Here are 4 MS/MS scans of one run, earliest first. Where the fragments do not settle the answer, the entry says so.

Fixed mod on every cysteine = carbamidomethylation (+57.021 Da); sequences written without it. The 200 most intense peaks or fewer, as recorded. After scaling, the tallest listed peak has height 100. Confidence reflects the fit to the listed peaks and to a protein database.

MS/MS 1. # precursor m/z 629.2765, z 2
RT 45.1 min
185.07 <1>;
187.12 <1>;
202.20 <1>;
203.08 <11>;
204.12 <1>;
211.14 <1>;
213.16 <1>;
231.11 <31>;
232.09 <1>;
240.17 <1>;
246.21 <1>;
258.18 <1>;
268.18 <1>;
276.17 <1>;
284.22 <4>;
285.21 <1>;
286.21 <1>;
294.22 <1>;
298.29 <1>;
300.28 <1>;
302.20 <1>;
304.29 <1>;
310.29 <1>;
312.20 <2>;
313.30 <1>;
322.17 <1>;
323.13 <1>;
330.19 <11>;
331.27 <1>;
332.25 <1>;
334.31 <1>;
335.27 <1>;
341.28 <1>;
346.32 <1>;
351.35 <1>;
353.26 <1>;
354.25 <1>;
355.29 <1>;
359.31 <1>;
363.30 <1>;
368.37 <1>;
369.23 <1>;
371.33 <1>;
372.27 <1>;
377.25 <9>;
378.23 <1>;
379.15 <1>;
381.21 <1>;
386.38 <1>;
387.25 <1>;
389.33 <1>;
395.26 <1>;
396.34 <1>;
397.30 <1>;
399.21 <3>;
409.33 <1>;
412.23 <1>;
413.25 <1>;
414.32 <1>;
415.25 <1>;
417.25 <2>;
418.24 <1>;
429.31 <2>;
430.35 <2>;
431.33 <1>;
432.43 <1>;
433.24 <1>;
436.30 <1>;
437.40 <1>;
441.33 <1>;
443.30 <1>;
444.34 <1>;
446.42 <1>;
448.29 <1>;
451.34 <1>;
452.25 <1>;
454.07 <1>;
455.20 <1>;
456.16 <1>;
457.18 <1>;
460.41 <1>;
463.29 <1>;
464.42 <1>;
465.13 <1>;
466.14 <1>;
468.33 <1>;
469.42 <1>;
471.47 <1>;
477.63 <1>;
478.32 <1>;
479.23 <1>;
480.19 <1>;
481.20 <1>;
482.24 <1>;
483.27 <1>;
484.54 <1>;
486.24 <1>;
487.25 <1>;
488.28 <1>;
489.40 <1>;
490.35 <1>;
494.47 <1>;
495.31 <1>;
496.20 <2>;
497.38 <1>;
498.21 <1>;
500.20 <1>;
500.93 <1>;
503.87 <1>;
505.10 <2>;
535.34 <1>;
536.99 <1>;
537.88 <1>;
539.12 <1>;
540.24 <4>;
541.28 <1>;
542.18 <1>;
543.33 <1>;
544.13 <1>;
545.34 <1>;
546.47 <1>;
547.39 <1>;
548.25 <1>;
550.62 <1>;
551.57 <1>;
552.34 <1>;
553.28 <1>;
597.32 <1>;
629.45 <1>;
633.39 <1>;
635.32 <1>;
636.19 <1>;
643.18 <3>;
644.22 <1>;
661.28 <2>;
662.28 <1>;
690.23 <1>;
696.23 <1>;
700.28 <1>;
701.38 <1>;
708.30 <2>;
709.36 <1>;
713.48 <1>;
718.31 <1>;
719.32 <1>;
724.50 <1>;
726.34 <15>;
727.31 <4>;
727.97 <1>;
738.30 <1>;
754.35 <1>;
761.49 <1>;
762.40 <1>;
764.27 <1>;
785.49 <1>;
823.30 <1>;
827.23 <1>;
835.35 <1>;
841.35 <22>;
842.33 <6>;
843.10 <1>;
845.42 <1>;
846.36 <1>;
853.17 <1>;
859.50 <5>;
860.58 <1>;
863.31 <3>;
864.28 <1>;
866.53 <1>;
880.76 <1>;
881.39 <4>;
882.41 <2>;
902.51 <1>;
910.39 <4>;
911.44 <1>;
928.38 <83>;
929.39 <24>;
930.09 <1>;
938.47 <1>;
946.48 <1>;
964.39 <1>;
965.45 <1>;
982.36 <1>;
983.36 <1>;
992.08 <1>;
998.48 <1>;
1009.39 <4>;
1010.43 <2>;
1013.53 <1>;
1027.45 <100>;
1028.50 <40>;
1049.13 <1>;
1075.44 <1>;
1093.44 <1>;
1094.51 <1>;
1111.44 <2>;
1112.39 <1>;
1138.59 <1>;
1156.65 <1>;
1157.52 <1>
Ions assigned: 377.25 is y3+ +TEK, 540.24 is y4+ +Y, 726.34 is y6+ +EG, 841.35 is y7+ +D, 928.38 is y8+ +S, 1027.45 is y9+ +V, 231.11 is b2+ +TE, 330.19 is b3+ +V, 417.25 is b4+ +S, 661.28 is b6+ +DE, 881.39 is b8+ +GY, 910.39 is y8-H2O+, 1009.39 is y9-H2O+, 399.21 is b4-H2O+, 643.18 is b6-H2O+, 863.31 is b8-H2O+, 203.08 is a2+, 378.23 is y3+ iso1, 418.24 is b4+ iso1, 541.28 is y4+ iso1, 644.22 is b6-H2O+ iso1, 662.28 is b6+ iso1, 727.31 is y6+ iso1, 842.33 is y7+ iso1, 864.28 is b8-H2O+ iso1, 882.41 is b8+ iso1, 911.44 is y8-H2O+ iso1, 929.39 is y8+ iso1, 1010.43 is y9-H2O+ iso1, 1028.50 is y9+ iso1
First choice: TEVSDEGYTEK [0.99]

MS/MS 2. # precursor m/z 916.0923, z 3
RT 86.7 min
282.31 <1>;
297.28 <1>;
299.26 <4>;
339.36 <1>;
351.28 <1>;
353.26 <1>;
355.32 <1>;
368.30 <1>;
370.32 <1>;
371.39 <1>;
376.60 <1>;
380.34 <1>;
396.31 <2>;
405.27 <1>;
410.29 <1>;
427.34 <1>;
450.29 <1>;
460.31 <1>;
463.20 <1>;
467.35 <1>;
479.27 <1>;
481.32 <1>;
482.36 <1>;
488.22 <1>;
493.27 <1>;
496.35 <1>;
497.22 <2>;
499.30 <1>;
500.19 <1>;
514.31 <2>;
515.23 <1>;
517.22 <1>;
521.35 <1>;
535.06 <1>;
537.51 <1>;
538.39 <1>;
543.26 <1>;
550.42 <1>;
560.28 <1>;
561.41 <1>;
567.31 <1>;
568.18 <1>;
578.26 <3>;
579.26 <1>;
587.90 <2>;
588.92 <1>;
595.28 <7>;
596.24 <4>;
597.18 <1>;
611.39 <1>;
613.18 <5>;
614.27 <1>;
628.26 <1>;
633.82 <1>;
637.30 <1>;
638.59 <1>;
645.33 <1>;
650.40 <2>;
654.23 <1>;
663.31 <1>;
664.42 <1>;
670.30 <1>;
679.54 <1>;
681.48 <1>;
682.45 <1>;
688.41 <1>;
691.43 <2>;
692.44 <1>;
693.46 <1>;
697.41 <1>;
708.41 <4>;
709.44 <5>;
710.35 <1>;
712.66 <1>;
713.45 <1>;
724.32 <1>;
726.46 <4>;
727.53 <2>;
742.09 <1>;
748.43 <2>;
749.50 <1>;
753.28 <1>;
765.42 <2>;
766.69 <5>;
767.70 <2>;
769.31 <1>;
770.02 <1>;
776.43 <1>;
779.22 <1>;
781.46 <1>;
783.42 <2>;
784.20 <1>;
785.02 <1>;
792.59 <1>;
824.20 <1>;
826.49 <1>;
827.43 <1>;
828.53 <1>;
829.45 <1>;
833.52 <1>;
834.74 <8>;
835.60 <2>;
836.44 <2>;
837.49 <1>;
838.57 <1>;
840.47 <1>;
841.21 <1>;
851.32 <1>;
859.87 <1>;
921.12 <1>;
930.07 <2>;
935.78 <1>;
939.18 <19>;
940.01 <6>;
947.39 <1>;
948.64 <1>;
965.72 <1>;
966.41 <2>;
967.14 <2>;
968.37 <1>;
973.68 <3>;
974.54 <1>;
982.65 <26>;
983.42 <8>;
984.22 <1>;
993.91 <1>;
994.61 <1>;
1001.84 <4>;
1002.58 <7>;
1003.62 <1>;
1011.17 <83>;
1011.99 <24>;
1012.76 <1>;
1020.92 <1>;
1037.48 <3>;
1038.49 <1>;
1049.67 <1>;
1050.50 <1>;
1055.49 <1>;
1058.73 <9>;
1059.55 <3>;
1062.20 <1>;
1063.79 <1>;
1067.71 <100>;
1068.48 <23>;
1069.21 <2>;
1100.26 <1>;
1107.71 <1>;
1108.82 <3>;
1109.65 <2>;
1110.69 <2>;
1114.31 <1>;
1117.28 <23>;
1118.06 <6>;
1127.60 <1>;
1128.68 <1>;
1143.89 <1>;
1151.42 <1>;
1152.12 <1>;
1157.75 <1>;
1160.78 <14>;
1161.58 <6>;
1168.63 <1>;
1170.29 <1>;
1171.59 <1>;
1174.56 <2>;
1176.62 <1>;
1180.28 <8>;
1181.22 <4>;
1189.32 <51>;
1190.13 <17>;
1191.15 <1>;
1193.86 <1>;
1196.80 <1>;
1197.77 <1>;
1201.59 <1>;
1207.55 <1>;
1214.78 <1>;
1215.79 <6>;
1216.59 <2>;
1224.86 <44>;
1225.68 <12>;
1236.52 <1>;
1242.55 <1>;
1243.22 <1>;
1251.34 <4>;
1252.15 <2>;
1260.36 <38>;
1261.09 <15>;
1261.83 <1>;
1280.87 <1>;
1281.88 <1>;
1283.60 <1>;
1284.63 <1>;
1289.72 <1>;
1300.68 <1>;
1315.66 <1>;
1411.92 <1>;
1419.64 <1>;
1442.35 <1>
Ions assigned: 966.41 is y9+, 1037.48 is y10+ +A, 587.90 is y11++ +H, 939.18 is y18++, 982.65 is y19++ +S, 1011.17 is y20++ +G, 1067.71 is y21++ +I, 1117.28 is y22++ +V, 1160.78 is y23++ +S, 1189.32 is y24++ +G, 1224.86 is y25++ +A, 1260.36 is y26++ +A, 299.26 is b3+ +NLA, 613.18 is b7+, 726.46 is b8+ +I, 783.42 is b9+ +G, 930.07 is y18-H2O++, 1058.73 is y21-H2O++, 1180.28 is y24-H2O++, 595.28 is b7-H2O+, 708.41 is b8-H2O+, 709.44 is b8-NH3+, 765.42 is b9-H2O+, 834.74 is y26-H2O+++ or y26-NH3+++, 614.27 is b7+ iso1, 710.35 is b8-NH3+ iso1, 727.53 is b8+ iso1, 1038.49 is y10+ iso1
First choice: NLAAGSVIGSGTVSNEDHAN(+0.98)GSSCLAEK [0.90]

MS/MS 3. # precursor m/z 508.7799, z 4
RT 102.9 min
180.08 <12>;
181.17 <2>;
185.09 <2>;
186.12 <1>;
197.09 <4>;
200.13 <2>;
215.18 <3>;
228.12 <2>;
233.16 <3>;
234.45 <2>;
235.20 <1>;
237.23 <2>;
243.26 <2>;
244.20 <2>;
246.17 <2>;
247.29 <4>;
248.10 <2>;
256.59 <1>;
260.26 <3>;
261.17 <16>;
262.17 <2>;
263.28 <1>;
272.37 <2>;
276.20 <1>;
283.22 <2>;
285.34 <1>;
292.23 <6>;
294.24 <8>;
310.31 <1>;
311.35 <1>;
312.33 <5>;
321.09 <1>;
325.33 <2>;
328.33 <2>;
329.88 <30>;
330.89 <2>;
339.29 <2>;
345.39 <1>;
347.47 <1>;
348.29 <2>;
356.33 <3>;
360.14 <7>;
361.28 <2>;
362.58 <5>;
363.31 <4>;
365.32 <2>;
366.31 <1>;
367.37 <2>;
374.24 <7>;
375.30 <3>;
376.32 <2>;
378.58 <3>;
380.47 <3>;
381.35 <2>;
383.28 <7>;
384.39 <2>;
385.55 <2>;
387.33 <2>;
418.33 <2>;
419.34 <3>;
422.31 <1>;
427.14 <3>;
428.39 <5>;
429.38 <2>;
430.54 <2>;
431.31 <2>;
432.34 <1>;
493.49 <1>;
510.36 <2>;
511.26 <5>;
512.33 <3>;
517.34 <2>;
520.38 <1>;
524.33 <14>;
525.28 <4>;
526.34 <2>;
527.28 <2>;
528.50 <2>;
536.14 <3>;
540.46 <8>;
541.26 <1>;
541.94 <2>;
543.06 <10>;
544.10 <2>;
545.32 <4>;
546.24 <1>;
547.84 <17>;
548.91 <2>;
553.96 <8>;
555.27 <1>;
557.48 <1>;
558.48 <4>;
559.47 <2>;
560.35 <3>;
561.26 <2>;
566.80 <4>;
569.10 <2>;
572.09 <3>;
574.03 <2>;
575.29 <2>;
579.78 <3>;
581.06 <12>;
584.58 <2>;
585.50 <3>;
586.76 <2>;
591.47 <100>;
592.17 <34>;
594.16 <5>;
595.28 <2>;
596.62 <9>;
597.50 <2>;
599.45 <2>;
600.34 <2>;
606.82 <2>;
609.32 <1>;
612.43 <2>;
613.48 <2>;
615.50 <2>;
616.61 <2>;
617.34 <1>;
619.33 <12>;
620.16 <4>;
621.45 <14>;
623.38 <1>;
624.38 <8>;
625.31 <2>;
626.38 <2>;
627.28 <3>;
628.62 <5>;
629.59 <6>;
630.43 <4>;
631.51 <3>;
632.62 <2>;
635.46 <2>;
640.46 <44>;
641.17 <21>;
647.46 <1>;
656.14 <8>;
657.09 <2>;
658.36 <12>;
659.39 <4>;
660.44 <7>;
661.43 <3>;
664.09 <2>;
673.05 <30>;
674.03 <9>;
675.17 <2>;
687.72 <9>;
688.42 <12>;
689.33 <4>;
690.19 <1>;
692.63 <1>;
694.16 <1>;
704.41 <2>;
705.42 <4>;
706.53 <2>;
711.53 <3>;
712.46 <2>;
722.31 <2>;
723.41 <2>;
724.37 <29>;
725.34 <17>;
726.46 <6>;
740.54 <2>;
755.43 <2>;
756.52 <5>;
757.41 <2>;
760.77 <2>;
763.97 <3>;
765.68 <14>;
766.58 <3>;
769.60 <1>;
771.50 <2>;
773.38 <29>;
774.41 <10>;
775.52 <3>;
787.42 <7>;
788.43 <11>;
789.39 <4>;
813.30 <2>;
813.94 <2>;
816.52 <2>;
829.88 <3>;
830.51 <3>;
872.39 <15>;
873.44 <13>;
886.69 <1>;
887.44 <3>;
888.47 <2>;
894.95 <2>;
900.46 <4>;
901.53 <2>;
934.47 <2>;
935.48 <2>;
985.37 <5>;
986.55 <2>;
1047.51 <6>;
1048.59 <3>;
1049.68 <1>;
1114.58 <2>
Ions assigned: 246.17 is y2+ +VK, 383.28 is y3+ +H, 511.26 is y4+ +Q, 658.36 is y5+ +F, 329.88 is y5++, 773.38 is y6+ +D, 872.39 is y7+ +V, 543.06 is y9++ +VI, 673.05 is y11++ +PY, 765.68 is y13++ +GK, 591.47 is y15+++ +LE, 261.17 is b2+ +IM(+15.99), 374.24 is b3+ +L, 560.35 is b5+ +EG, 688.42 is b6+ +K, 1047.51 is b9+ +PYV, 524.33 is b9++, 581.06 is b10++ +I, 687.72 is b12++ +VD, 596.62 is b15+++ +FQH, 621.45 is b11-H2O++, 233.16 is a2+, 640.46 is y16+++ or y5-H2O+, 384.39 is y3+ iso1, 659.39 is y5+ iso1, 689.33 is b6+ iso1, 774.41 is y6+ iso1, 1048.59 is b9+ iso1
First choice: IM(+15.99)LEGKPYVIVDFQHVK [0.99]

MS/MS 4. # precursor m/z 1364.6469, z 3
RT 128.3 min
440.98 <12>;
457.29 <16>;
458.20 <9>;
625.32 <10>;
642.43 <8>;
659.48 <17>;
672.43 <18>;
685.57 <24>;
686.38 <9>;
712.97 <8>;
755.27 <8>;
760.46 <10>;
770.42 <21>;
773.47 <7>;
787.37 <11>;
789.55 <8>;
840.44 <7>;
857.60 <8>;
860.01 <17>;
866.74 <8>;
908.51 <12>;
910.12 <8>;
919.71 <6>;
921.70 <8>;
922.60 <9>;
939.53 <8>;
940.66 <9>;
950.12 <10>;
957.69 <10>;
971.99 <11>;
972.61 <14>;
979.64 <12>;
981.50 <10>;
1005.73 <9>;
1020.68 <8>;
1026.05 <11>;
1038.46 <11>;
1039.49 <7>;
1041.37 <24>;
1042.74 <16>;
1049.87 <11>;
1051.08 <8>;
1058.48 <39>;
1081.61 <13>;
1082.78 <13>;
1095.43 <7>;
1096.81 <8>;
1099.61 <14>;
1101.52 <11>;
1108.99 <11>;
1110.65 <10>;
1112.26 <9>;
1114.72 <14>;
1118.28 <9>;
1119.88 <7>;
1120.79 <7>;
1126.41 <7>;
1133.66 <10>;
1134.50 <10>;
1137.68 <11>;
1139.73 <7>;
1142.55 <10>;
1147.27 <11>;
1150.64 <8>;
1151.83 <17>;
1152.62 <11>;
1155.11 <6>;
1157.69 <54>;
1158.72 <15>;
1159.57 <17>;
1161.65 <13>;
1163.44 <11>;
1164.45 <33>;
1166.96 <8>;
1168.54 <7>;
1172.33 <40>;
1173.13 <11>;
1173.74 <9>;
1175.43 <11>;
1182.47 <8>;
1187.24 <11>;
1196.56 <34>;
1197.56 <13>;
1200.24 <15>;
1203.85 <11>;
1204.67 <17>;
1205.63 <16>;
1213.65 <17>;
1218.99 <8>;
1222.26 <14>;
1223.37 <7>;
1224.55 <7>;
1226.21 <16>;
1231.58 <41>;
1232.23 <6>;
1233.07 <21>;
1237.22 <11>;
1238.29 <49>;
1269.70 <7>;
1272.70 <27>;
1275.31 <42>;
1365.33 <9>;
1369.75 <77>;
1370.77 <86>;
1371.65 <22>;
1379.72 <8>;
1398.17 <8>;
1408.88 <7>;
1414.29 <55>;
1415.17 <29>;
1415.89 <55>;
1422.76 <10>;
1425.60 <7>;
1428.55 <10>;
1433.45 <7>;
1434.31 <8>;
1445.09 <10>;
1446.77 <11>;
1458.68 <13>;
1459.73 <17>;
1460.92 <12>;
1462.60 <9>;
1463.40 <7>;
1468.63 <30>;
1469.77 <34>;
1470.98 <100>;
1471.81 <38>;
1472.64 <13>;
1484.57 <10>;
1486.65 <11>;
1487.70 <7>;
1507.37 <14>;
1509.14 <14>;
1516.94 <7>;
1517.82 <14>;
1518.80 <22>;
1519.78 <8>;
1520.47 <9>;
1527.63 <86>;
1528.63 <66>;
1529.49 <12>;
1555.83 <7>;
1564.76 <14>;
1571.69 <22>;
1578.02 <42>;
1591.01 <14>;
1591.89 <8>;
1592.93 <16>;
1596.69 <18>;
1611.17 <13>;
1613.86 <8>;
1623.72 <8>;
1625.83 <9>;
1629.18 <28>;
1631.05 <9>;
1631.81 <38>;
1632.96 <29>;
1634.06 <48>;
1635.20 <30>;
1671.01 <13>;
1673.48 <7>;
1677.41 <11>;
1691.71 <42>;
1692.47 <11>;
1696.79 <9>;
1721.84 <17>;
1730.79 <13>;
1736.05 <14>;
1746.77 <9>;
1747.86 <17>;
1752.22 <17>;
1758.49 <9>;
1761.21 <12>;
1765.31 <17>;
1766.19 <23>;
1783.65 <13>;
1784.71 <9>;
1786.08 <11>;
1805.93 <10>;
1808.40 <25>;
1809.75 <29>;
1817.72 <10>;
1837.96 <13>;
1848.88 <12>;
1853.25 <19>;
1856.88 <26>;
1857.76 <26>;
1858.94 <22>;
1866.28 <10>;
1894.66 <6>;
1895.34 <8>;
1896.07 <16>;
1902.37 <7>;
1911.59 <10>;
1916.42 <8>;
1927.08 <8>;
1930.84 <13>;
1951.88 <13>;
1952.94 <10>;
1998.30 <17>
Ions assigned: 457.29 is y4+, 1058.48 is y10+, 1157.69 is y11+ +V, 1272.70 is y12+ +D, 1369.75 is y13+ +P, 1468.63 is y14+ +V, 1631.81 is y15+ +Y, 1746.77 is y16+ +D, 1414.29 is y25++, 1470.98 is y26++ +I, 1527.63 is y27++ +I, 1634.06 is y29++ +NV, 1691.71 is y30++ +N(+0.98), 1808.40 is y32++ +SF, 1856.88 is y33++ +P, 1238.29 is y33+++, 1596.69 is b14+, 1173.74 is b20++, 1517.82 is b26++, 939.53 is y9-H2O+, 1139.73 is y11-H2O+, 1134.50 is b10-H2O+, 1158.72 is y11+ iso1, 1469.77 is y14+ iso1, 1632.96 is y15+ iso1
First choice: YSEPSFN(+0.98)NVIITDDNGRQFFDYVPDVTQSAVDNAPR [0.10] / YSEPSFNN(+0.98)VIITDDNGRQFFDYVPDVTQSAVDNAPR [0.10] / YSEPSFNNVIITDDN(+0.98)GRQFFDYVPDVTQSAVDNAPR [0.10]
The site of the modification is ambiguous.

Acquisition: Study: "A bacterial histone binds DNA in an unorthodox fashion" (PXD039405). Recorded for this sample: organism: Bdellovibrio bacteriovorus; material: cells; extract: sucrose gradient top fraction (soluble cytosolic proteins); method: LTQ Orbitrap Velos, CID, 120 min stepped gradient. Digestion protease: trypsin. Fragmented using CID. The fragment scans are low resolution (about ±0.5 m/z).